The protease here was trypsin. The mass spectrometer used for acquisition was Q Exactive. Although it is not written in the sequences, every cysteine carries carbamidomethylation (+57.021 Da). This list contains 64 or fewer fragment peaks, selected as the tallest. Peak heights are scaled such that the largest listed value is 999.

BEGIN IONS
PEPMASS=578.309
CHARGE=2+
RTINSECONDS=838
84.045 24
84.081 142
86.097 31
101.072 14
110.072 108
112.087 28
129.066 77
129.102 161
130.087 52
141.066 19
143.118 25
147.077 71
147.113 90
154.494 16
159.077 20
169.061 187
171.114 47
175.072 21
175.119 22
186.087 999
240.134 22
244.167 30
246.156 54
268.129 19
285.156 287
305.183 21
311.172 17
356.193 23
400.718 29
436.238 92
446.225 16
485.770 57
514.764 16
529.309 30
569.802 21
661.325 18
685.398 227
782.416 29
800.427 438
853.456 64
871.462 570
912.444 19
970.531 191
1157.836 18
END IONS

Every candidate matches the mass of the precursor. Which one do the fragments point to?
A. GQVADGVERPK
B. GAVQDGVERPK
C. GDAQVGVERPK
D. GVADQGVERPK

The peptide is GQVADGVERPK (A). Matched b and y fragment ions: 13 for A, 9 for B, 5 for C and 5 for D.

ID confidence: near certain
Annotated peaks: 84.045 is E-H2O immonium, 84.081 is K-NH3 immonium, 101.072 is Q immonium, 112.087 is R-NH3 immonium, 129.102 is y1-H2O, 130.087 is y1-NH3, 143.118 is internal-VA-CO, 147.113 is y1, 169.061 is b2-NH3, 171.114 is internal-VA, 186.087 is b2, 244.167 is y2, 268.129 is b3-NH3, 285.156 is b3, 356.193 is b4, 400.718 is y7++, 436.238 is y8++, 485.770 is y9++, 529.309 is y4, 569.802 is precursor-NH3++, 685.398 is y6, 782.416 is y7-H2O, 800.427 is y7, 853.456 is y8-H2O, 871.462 is y8, 970.531 is y9